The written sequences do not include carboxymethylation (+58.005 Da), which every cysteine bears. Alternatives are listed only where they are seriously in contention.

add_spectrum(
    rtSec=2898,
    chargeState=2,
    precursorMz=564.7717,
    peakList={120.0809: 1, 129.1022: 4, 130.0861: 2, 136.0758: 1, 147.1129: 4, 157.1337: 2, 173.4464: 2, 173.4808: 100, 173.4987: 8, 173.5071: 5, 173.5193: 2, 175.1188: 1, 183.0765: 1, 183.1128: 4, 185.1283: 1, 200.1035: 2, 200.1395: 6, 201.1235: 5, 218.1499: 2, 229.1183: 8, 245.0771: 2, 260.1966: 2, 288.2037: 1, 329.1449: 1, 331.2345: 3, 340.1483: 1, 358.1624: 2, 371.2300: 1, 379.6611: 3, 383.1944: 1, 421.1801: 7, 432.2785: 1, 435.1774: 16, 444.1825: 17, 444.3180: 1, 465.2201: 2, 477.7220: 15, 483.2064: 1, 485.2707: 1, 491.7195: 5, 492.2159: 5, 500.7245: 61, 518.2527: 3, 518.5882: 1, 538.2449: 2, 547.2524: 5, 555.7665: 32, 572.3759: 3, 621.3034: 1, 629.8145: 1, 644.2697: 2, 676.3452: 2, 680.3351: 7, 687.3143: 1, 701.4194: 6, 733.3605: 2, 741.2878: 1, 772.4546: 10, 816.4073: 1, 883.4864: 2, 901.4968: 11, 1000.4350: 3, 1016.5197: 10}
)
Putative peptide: AQLEFNQIK with a calcium ion in place of two protons (+37.947 Da); the site is not settled, 0.40
Fragment assignments: 120.0809 [imm(F)], 129.1022 [y1-H2O], 130.0861 [y1-NH3], 147.1129 [y1], 183.0765 [b2-NH3], 200.1035 [b2], 260.1966 [y2], 371.2300 [y3-NH3], 465.2201 [y7^2], 485.2707 [y4-NH3], 555.7665 [p-H2O^2], 741.2878 [b6]

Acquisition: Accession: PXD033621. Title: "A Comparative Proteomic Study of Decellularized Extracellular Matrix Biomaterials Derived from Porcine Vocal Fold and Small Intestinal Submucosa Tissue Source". Species: Sus scrofa. Conditions of this sample: material: vocal fold; treatment: native (not decellularized). The digest was prepared with trypsin. Spectra from Orbitrap Fusion.